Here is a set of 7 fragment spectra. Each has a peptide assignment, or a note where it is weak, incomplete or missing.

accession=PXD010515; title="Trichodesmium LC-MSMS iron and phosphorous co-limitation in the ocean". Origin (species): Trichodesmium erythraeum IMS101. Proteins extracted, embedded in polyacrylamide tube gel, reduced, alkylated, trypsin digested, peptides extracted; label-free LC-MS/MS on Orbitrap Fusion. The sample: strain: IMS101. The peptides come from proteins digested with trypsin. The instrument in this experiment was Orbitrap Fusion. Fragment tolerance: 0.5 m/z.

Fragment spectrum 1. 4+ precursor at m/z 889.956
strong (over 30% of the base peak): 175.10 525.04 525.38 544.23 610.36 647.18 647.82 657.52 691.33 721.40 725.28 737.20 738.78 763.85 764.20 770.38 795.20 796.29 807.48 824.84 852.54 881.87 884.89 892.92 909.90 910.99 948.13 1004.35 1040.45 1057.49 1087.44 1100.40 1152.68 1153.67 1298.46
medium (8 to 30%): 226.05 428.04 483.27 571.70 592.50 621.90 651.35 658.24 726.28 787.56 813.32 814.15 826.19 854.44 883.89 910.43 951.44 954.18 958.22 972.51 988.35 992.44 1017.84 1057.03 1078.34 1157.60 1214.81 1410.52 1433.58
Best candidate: THDVDNLYVVDSSFFPSSSAITPALTIIANALR plus a sodium ion in place of a proton (+21.982 Da), site not determined
Estimated confidence: uncertain
Assignments: [(175.10, "y1"), (544.23, "y5"), (647.18, "b11++"), (657.52, "y6"), (770.38, "y7"), (795.20, "b7"), (796.29, "b7 isotope"), (854.44, "y8-NH3"), (958.22, "b8"), (972.51, "y19++"), (1057.49, "b9"), (1152.68, "y11 or b21++")]

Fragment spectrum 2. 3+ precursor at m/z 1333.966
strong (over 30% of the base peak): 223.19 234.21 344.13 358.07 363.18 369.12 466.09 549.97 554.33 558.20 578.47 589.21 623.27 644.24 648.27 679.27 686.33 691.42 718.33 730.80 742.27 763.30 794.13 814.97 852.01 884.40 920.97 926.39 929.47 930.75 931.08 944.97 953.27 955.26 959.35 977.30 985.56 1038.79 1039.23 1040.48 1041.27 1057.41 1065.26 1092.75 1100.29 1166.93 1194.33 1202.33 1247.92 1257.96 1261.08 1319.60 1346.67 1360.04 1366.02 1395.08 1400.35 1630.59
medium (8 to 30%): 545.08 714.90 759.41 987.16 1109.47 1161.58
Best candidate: unknown

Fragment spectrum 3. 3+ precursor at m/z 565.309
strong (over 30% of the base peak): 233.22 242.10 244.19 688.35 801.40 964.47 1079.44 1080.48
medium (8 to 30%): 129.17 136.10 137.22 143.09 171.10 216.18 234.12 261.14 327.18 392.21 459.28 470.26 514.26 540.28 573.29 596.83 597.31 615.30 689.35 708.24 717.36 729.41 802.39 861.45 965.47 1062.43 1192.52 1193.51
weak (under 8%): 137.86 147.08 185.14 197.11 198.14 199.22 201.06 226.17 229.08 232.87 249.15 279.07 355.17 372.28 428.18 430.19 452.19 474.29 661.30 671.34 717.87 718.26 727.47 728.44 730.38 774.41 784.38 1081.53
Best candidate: FIAGLLDYLN[Deamidated]NSKPK
Estimated confidence: probable
Alternative assignments: FIAGLLDYLNN[Deamidated]SKPK (outside chance)
The peaks do not settle the modification site.
Assignments, taking the likeliest candidate: [(136.10, "imm(Y)"), (147.08, "y1"), (226.17, "y2-H2O"), (233.22, "a2"), (244.19, "y2"), (261.14, "b2"), (355.17, "y3-NH3"), (372.28, "y3"), (392.21, "y7-H2O++ or y10-H2O+++"), (459.28, "y4"), (540.28, "y9++"), (573.29, "y5"), (596.83, "y10++"), (615.30, "b6"), (671.34, "y6-NH3"), (688.35, "y6"), (689.35, "y6 isotope"), (730.38, "b7"), (784.38, "y7-NH3"), (801.40, "y7"), (802.39, "y7 isotope"), (964.47, "y8"), (965.47, "y8 isotope"), (1062.43, "y9-NH3"), (1079.44, "y9"), (1080.48, "y9 isotope"), (1192.52, "y10"), (1193.51, "y10 isotope")]

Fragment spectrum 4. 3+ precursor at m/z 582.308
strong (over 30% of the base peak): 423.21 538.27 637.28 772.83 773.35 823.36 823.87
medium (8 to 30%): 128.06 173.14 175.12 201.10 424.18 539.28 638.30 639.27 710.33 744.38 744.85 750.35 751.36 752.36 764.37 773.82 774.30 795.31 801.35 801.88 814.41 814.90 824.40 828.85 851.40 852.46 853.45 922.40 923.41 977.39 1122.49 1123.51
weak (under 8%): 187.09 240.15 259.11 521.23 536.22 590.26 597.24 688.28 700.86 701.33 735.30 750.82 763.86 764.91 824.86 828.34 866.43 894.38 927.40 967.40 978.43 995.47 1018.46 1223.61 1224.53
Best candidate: VTGSTEILATLVDFTR with a sodium ion in place of a proton (+21.982 Da); the site is not settled
Estimated confidence: probable
Assignments: [(173.14, "a2"), (175.12, "y1"), (201.10, "b2"), (240.15, "b3-H2O"), (259.11, "y2-NH3"), (423.21, "y3"), (424.18, "y3 isotope"), (521.23, "y4-NH3"), (538.27, "y4"), (539.28, "y4 isotope"), (597.24, "b6"), (637.28, "y5"), (638.30, "y5 isotope"), (700.86, "y12++"), (710.33, "b7"), (744.38, "y13++"), (750.35, "y6"), (763.86, "y14-H2O++"), (773.35, "y14++"), (814.41, "y15-H2O++"), (823.87, "y15++"), (851.40, "y7"), (852.46, "y7 isotope"), (894.38, "b9"), (922.40, "y8"), (995.47, "b10")]

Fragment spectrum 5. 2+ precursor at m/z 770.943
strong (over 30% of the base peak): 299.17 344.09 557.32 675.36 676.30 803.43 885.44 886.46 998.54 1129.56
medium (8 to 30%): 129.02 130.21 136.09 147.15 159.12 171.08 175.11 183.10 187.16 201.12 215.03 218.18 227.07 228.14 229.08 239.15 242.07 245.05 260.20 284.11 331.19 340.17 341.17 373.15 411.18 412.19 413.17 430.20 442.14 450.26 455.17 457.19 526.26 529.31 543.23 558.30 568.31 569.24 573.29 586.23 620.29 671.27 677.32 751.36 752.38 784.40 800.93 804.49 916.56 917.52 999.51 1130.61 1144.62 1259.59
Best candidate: IGIQMITLNPEIAK
Estimated confidence: secure
Assignments: [(129.02, "y1-H2O"), (147.15, "y1"), (171.08, "b2"), (218.18, "y2"), (284.11, "b3"), (331.19, "y3"), (412.19, "b4"), (526.26, "b5-NH3"), (543.23, "b5"), (557.32, "y5"), (558.30, "y5 isotope"), (671.27, "y6"), (784.40, "y7"), (885.44, "y8"), (886.46, "y8 isotope"), (998.54, "y9"), (999.51, "y9 isotope"), (1129.56, "y10"), (1130.61, "y10 isotope")]

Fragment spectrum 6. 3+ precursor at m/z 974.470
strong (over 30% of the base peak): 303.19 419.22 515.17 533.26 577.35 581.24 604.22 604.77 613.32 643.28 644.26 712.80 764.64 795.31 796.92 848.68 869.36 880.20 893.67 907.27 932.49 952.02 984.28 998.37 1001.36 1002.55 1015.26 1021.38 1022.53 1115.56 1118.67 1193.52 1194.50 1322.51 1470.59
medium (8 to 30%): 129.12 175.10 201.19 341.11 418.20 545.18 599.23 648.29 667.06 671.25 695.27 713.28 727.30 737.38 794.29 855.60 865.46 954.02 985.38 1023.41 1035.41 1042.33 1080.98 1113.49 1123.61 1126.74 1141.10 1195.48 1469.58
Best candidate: LRDEEPEDKLNIFEGTQLNFDN[Deamidated]GAR
Estimated confidence: secure
Assignments: [(175.10, "y1"), (303.19, "y3"), (341.11, "y6++"), (418.20, "y4"), (533.26, "y5"), (613.32, "b10++"), (643.28, "b5"), (644.26, "b5 isotope"), (794.29, "y7"), (848.68, "y15++"), (869.36, "b7"), (893.67, "b15++"), (907.27, "y8"), (984.28, "b8"), (985.38, "b8 isotope"), (1035.41, "y9"), (1193.52, "y11"), (1322.51, "y12"), (1469.58, "y13")]

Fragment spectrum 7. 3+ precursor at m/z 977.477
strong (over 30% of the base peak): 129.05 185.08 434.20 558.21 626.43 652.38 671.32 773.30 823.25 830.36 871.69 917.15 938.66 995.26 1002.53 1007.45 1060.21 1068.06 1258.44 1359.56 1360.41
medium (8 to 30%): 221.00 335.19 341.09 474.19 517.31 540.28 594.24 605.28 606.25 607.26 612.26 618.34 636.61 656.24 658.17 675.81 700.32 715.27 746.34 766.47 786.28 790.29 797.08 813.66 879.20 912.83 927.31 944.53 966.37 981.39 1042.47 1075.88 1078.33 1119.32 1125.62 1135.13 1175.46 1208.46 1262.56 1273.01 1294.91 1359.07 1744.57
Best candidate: no peptide assigned